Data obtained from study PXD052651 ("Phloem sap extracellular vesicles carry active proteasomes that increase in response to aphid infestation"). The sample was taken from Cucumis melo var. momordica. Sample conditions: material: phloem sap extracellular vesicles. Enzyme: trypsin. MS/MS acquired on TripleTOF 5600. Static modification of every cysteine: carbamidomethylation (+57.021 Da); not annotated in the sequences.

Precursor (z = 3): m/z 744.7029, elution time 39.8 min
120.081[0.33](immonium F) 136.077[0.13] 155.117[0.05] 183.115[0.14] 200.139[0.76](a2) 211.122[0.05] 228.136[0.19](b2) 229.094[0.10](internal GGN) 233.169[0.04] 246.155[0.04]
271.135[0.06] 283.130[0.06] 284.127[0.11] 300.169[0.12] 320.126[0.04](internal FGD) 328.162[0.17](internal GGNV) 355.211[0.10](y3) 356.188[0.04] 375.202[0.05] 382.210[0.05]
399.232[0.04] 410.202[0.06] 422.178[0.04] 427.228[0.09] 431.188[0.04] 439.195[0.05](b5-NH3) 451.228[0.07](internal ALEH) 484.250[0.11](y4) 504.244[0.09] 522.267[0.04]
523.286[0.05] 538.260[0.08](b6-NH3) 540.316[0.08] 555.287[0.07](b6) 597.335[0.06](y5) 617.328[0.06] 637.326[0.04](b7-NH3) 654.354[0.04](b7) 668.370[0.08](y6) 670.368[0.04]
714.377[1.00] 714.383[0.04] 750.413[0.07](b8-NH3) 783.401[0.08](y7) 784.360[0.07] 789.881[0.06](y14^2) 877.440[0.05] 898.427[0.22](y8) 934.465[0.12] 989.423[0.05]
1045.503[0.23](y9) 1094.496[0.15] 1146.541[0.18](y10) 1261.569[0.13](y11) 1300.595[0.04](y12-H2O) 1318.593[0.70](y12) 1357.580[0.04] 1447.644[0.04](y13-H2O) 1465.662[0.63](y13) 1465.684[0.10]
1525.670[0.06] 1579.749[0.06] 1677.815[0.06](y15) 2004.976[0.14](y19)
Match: NLGGNVVLFGDTFDDALEHAK - 99%
Modifications: none
Molecular formula: C99H150N26O33
Precursor error: +0.5 ppm
Share of listed intensity explained: 60%
Backbone bonds with an ion: 14 of 20
Measured neutral mass: 2231.087 Da